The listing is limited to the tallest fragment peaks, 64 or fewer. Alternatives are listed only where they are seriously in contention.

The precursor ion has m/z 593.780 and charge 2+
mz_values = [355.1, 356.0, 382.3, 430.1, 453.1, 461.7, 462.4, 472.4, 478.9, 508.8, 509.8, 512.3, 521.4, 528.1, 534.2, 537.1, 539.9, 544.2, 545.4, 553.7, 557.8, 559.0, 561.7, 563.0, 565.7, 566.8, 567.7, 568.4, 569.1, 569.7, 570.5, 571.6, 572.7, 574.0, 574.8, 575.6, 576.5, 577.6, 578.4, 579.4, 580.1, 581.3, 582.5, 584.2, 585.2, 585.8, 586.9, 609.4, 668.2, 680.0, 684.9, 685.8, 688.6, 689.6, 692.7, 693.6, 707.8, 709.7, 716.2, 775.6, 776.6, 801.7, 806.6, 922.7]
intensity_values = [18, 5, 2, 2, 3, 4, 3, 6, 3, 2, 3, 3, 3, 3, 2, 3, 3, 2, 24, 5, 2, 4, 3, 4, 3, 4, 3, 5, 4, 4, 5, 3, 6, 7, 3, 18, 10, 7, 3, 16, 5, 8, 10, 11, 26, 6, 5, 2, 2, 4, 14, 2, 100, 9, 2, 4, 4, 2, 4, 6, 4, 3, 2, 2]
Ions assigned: 575.6 (y5), 688.6 (y6 +I), 775.6 (y7 +S), 922.7 (y8 +M(ox)), 585.2 (prec-H2O++), 689.6 (y6 M+1)
Proposed sequence: YTM(ox)SINSQAR (95%)
PTMs: oxidation on M3 | Chemical formula: C48H79N15O18S | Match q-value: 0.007 | Precursor neutral mass: 1185.545 Da | Residues the ladder does not order: Y1-T2, N6-R10

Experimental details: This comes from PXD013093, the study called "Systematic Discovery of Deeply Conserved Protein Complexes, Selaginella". Sample source (organism): Selaginella moellendorffii. Conditions of this sample: run type: fraction series; material: green tissue; extract: native protein extract, size exclusion chromatography; fraction: SEC fraction 04. Protein digestion was performed with trypsin. Instrument = Orbitrap Fusion Lumos. Fragment m/z values are accurate only to about 0.5.